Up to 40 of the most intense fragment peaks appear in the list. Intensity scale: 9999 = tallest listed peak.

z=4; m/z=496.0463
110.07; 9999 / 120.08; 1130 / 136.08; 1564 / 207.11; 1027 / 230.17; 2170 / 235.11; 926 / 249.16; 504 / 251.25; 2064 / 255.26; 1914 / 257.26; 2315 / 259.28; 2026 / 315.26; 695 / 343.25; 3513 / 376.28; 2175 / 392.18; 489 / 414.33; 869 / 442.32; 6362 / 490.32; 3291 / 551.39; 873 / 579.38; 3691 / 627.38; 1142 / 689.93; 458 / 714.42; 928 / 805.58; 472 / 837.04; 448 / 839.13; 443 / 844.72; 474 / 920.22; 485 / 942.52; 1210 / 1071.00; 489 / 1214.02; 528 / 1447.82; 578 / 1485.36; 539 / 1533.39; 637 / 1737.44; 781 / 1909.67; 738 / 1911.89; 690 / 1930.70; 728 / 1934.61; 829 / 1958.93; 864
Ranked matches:
1. (tmt)-LVHLAYLDLSHNK(tmt), confident
Theoretical neutral mass: 1980.1562 Da
Error: -0.1 ppm
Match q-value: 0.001
Organism: Mytilus galloprovincialis
What each peak is: imm H at 110.07 | imm Y at 136.08 | internal AY-CO at 207.11 | intact tag at 230.17 | internal AY at 235.11 | a1 at 315.26 | b1 at 343.25 | y1 at 376.28 | internal YLD at 392.18 | a2 at 414.33 | b2 at 442.32 | y2 at 490.32 | a3 at 551.39 | b3 at 579.38 | y3 at 627.38 | y4 at 714.42 | y6 at 942.52

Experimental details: The biological source of the sample is Mytilus galloprovincialis. The sample: run type: fraction series; material: gills; mixed conditions: control, solvent control (acetone) and TDCPP 10 µg/L at 7 and 28 days; extract: high pH reversed-phase peptide fraction; fraction: fraction 7. Enzymatic digestion was performed using trypsin. Spectra were acquired on LTQ Orbitrap Elite.